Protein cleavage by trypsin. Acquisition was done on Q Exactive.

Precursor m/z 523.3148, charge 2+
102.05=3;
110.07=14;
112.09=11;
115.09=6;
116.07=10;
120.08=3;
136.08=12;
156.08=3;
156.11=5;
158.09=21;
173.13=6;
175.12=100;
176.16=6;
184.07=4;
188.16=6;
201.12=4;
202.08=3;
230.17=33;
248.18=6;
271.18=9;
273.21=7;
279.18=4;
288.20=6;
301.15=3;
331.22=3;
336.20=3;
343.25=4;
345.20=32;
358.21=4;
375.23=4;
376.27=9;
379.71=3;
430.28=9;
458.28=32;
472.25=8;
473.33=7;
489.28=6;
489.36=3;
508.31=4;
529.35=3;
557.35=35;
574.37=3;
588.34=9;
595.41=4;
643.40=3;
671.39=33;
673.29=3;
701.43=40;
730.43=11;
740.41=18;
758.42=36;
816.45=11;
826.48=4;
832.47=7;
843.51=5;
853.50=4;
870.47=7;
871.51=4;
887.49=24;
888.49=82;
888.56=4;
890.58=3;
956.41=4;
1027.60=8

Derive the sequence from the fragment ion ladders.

Neutral precursor mass: 1044.615 Da, from m/z 523.3148 at charge 2+.

From the C-terminus, the y series, with water plus one proton (19.018) as its origin:
y1 175.12: +156.10 = R
y2 288.20: +113.08 = L/I
y3 375.23: +87.03 = S
y4 489.28: +114.05 = N
y5 588.34: +99.06 = V
y6 701.43: +113.09 = L/I
Step from the last y ion to MH+: 344.19 = D with the terminal +229.16

b ladder from the N-terminus, baseline proton = 1.007:
b1 345.20: +344.19 = D with the terminal +229.16
b2 458.28: +113.08 = L/I
b3 557.35: +99.07 = V
b4 671.39: +114.04 = N
b5 758.42: +87.03 = S
b6 871.51: +113.09 = L/I
Mass difference, last b ion to MH+ minus H2O: 156.10 = R

Calculated mass 1044.613 Da; matched peptide [TMT6plex]-DIVNSLR. Caveat: nothing in these steps tells L from I.

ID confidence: very high
Ions assigned: y1+ 175.12 | y2+ 288.20 | y3+ 375.23 | y4+ 489.28 | y5+ 588.34 | y6+ 701.43 | b1+ 345.20 | b2+ 458.28 | b3+ 557.35 | b4+ 671.39 | b5+ 758.42 | b6+ 871.51 | y1-NH3+ 158.09 | y2-NH3+ 271.18 | y3-NH3+ 358.21 | y4-NH3+ 472.25 | b5-H2O+ 740.41 | b6-H2O+ 853.50 | a2+ 430.28 | a3+ 529.35 | a4+ 643.40 | a5+ 730.43 | a6+ 843.51 | internal SL-CO 173.13 | internal NS-H2O 184.07 | internal SL 201.12 | internal NS 202.08 | internal VNS 301.15 | immonium R-NH3 112.09 | whole tag 230.17